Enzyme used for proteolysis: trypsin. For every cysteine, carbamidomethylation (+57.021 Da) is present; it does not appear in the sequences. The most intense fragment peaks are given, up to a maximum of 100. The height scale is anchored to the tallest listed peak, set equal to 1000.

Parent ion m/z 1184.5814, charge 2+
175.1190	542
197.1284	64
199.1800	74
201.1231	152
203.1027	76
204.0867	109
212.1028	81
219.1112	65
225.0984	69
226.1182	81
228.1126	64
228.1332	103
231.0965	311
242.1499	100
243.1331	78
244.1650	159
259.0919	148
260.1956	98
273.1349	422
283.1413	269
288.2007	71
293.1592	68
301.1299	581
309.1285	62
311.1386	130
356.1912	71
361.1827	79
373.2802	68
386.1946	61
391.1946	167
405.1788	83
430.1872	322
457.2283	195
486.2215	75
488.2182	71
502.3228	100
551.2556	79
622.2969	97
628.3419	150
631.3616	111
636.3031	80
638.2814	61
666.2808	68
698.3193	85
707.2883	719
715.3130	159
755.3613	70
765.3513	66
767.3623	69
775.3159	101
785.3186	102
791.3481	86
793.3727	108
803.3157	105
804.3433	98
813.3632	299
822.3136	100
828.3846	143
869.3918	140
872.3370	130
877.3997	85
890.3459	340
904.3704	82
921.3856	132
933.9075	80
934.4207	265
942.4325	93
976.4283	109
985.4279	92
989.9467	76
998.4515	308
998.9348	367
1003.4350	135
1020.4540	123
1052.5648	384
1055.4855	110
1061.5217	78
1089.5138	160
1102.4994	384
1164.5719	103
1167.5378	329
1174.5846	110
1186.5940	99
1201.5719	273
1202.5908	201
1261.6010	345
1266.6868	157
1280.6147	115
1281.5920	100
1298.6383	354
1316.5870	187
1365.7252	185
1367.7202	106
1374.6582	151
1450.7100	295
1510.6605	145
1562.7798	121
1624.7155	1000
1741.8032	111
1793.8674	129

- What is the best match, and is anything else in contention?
  TEAFGCHSIVVDGHNIEELLK [0.99]

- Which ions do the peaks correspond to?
  a2: 203.1027
b2: 231.0965
y2: 260.1956
internal GHN: 309.1285
y3: 373.2802
internal EAFG: 405.1788
internal NIEE: 486.2215
b5-H2O: 488.2182
y4: 502.3228
y5: 631.3616
a7: 775.3159
b7-H2O: 785.3186
b7: 803.3157
b15-NH3^2+: 804.3433
b16^2+: 869.3918
b8-H2O: 872.3370
b8: 890.3459
b17^2+: 933.9075
b9-H2O: 985.4279
b18-NH3^2+: 989.9467
b18^2+: 998.4515
b9: 1003.4350
y9: 1052.5648
b10: 1102.4994
b11: 1201.5719
y11: 1266.6868
b12: 1316.5870
y12: 1365.7252
b14: 1510.6605
b15: 1624.7155

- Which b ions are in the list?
  b2, b7, b8, b9, b10, b11, b12, b14, b15, b16, b17 and b18.

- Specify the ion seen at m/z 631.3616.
  The peak at m/z 631.3616 is y5: the last 5 residues (EELLK), charge 1+.

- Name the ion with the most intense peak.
  m/z 1624.7155 is assigned as b15, that is, the first 15 residues (TEAFGCHSIVVDGHN), charge 1+.

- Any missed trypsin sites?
  Zero missed sites.